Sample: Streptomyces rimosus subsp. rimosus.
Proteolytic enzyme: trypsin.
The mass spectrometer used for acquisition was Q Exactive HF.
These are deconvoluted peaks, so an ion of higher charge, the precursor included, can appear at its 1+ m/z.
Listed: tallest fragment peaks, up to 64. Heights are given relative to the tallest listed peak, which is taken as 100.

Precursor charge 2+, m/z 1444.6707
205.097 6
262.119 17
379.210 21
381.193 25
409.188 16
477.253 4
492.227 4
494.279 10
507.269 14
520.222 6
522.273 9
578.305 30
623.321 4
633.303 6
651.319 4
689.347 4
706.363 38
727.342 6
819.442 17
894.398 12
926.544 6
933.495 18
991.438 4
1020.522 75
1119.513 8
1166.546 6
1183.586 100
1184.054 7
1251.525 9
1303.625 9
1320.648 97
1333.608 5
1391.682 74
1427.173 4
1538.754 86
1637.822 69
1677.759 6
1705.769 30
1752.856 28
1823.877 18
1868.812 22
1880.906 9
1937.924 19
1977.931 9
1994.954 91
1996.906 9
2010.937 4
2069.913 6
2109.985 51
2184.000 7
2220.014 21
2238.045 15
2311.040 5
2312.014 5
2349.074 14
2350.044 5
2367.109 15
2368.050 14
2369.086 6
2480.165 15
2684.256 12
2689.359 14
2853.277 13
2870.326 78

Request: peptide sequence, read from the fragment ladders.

Charge 2+ and m/z 1444.6707 put the neutral mass of the precursor at 2887.327 Da.

y ladder as read from the C-terminus, with water plus a proton (19.018) as the base:
y ion 379.210: +360.192 = unidentified residues
y ion 507.269: +128.059 = Q
y ion 578.305: +71.036 = A
y ion 706.363: +128.058 = Q
y ion 819.442: +113.079 = L/I
y ion 933.495: +114.053 = N
y ion 1020.522: +87.027 = S
y ion 1183.586: +163.064 = Y
y ion 1320.648: +137.062 = H
y ion 1391.682: +71.034 = A
y ion 1538.754: +147.072 = F
y ion 1637.822: +99.068 = V
y ion 1752.856: +115.034 = D
y ion 1823.877: +71.021 = A
y ion 1880.906: +57.029 = G
y ion 1937.924: +57.018 = G
y ion 1994.954: +57.030 = G
y ion 2109.985: +115.031 = D
y ion 2238.045: +128.060 = Q
y ion 2480.165: +242.120 = a mass that would fit E + L/I, or K + N, or N + Q
y ion 2684.256: +204.091 = a mass that would fit F + G
Gap between the last y ion and the whole peptide (MH+): 204.08 = a mass that would fit F + G

b ladder, starting at 1.007 for a proton, read from the N-terminus:
b2 205.097: +204.090 = a mass that would fit F + G
b3 262.119: +57.022 = G
b4 409.188: +147.069 = F
b5 522.273: +113.085 = L/I
b6 651.319: +129.046 = E
b8 894.398: +243.079 = a mass that would fit D + Q, or E + N
b ion 1251.525: +357.127 = unidentified residues
b ion 1705.769: +454.244 = unidentified residues
b ion 2069.913: +364.144 = unidentified residues
b ion 2311.040: +241.127 = a mass that would fit L/I + Q

Reading, N- to C-terminus: [204.090]GFLEQDGGGADVFAHYSNLQAQ[360.192] (unresolved stretches are given as masses). Read L as L or I.

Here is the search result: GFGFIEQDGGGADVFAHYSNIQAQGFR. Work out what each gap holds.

204.090 Da is GF, whose residues add up to 204.090.
360.192 Da is GFR, whose residues add up to 360.191.
Whole peptide: calculated 2887.331 Da, measured 2887.327.

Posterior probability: 99%
What each peak is: 205.097 b2 | 262.119 b3 | 379.210 y3 | 381.193 a4 | 409.188 b4 | 494.279 a5 | 507.269 y4 | 522.273 b5 | 578.305 y5 | 623.321 a6 | 633.303 b6-H2O | 651.319 b6 | 689.347 y6-NH3 | 706.363 y6 | 819.442 y7 | 894.398 b8 | 933.495 y8 | 1020.522 y9 | 1119.513 y21^2+ | 1166.546 y10-NH3 | 1183.586 y10 | 1184.054 y22^2+ | 1251.525 b13 | 1303.625 y11-NH3 | 1320.648 y11 | 1333.608 y25-H2O^2+ | 1391.682 y12 | 1538.754 y13 | 1637.822 y14 | 1677.759 a17 | 1705.769 b17 | 1752.856 y15 | 1823.877 y16 | 1868.812 b18 | 1880.906 y17 | 1937.924 y18 | 1977.931 y19-NH3 | 1994.954 y19 | 2069.913 b20 | 2109.985 y20 | 2220.014 y21-H2O | 2238.045 y21 | 2311.040 b22 | 2349.074 y22-H2O | 2350.044 y22-NH3 | 2367.109 y22 | 2480.165 y23 | 2684.256 y25